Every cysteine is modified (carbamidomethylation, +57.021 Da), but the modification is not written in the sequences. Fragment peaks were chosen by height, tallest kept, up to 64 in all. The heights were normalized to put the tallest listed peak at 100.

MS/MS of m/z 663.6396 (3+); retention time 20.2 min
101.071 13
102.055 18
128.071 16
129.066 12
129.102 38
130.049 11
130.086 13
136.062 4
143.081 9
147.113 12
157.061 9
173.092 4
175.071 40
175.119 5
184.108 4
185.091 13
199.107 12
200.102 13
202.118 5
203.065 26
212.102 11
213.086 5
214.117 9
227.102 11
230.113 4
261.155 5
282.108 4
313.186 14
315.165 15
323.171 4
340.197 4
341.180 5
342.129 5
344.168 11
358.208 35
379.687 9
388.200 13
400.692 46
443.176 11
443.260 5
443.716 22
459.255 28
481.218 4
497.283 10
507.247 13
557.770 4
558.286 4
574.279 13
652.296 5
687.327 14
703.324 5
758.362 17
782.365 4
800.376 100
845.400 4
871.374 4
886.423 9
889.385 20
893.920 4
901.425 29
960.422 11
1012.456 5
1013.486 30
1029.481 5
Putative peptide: DSPSKSSAEAQTPEDTPNK
Match confidence: 0.99
Modifications: none
Elemental formula: C80H129N23O36
Mass error: -0.0 ppm
Bond coverage: 12 of 18
Protein: Trans-Golgi network integral membrane protein 2 (TGOLN2, O43493)
Protein's organism: Homo sapiens
Stretches of unproven order: D1-S2, S4-E9
Ions assigned: 101.071 imm. Q, 102.055 imm. E, 129.102 y1-H2O, 130.086 y1-NH3, 147.113 y1, 175.071 a2, 184.108 int PN-CO, 185.091 int SP, 199.107 int TP, 200.102 int AQ, 202.118 int QT-CO, 203.065 b2, 212.102 int PN, 227.102 int PE, 230.113 int QT, 261.155 y2, 282.108 b3-H2O, 313.186 int PSK, 340.197 y3-H2O, 341.180 y3-NH3, 342.129 int PED, 358.208 y3, 400.692 y7²⁺, 443.176 int TPED, 459.255 y4, 558.286 int PSKSSA, 574.279 y5, 703.324 y6, 782.365 y7-H2O, 800.376 y7, 845.400 y16²⁺, 871.374 b9-H2O, 889.385 b9, 893.920 y17²⁺, 901.425 y8, 960.422 b10, 1012.456 y9-NH3, 1029.481 y9

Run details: The material is from Homo sapiens. Sample details: method: strong cation exchange fractionation; extract: strong cation exchange peptide fraction; fraction: SCX fraction 2. Enzyme used for proteolysis: trypsin. The peptide ions were fragmented by HCD.